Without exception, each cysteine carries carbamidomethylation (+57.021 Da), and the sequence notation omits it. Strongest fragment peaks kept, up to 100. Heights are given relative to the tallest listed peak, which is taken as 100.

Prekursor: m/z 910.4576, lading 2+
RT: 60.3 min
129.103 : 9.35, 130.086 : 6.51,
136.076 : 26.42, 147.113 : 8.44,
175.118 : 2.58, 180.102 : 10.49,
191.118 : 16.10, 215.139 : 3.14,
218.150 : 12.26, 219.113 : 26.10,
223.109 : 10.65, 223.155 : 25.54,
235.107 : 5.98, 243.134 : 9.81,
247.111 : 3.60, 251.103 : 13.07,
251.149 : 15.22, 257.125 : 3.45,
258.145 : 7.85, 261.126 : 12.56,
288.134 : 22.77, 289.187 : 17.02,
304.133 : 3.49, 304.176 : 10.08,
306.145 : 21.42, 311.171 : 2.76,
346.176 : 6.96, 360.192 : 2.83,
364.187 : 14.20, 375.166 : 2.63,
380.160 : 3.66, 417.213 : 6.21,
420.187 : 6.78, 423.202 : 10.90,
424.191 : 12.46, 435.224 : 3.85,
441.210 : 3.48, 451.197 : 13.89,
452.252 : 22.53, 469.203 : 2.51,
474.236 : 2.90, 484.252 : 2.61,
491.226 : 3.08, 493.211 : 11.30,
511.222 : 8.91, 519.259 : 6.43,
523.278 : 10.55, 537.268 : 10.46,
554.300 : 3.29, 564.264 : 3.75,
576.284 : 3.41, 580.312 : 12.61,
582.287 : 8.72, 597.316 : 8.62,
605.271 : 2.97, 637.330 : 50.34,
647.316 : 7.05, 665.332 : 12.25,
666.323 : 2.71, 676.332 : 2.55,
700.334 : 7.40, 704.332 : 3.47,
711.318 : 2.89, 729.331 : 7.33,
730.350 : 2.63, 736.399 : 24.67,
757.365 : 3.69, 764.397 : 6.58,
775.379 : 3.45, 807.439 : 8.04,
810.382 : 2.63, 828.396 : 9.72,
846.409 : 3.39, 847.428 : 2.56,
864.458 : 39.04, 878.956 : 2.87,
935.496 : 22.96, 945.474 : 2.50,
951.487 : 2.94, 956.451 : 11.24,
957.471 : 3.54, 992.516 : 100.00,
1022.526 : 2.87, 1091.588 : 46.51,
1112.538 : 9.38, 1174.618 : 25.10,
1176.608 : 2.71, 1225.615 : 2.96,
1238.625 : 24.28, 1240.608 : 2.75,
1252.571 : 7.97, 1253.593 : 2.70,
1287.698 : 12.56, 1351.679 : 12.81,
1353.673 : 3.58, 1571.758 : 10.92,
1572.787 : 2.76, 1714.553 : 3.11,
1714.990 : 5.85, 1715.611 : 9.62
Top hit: AFSYLM(ox)VGAGAVGGAYAAK
Chance of being right: 99%
Also possible: none found
Modifications: oxidation on M6
Chemical formula: C83H126N20O24S
Theoretical neutral mass: 1818.8975 Da
Mass error: +1.8 ppm
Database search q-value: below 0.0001
Observed mass: 1818.901 Da
Fragment ions: 992.516 is y12, 637.330 is y7, 1091.588 is y13, 864.458 is y10, 136.076 is immonium Y, 219.113 is b2, 1174.618 is y14-CH4SO, 736.399 is y8, 1238.625 is y14, 935.496 is y11, 288.134 is b3-H2O, 452.252 is y4, 306.145 is b3, 289.187 is y3, 191.118 is a2, 364.187 is internal SYL, 451.197 is b4-H2O, 251.103 is internal SY, 580.312 is y6, 261.126 is internal LM(ox), 1287.698 is y15-CH4SO, 424.191 is internal YLM(ox), 218.150 is y2, 665.332 is b6-CH4SO, 956.451 is b9, 223.109 is internal SY-CO, 523.278 is y5, 828.396 is b7, 129.103 is y1-H2O, 511.222 is internal SYLM(ox), 582.287 is b5, 147.113 is y1, 807.439 is y9, 729.331 is b6, 346.176 is internal SYL-H2O, 764.397 is b7-CH4SO, 130.086 is y1-NH3, 235.107 is internal FS, 435.224 is y4-NH3, 247.111 is internal M(ox)V, 304.133 is internal M(ox)VG, 257.125 is internal GAGA, 554.300 is a5, 711.318 is b6-H2O, 360.192 is internal LM(ox)V, 1240.608 is b13, 1176.608 is b13-CH4SO, 810.382 is b7-H2O, 847.428 is y10-NH3, 469.203 is b4

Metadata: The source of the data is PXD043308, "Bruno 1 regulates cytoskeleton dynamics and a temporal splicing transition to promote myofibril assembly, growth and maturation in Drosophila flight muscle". Sample source (organism): Drosophila melanogaster. Dissected flight muscle (30 flies per sample) processed with iST kit (trypsin); peptides separated on 25 cm C18 nanoLC column, 100 min gradient; Q Exactive HF, data-dependent top-10 acquisition, label-free. The sample: material: flight muscle. The proteins were cleaved with trypsin. Mass spectrometer Q Exactive HF, fragmentation HCD.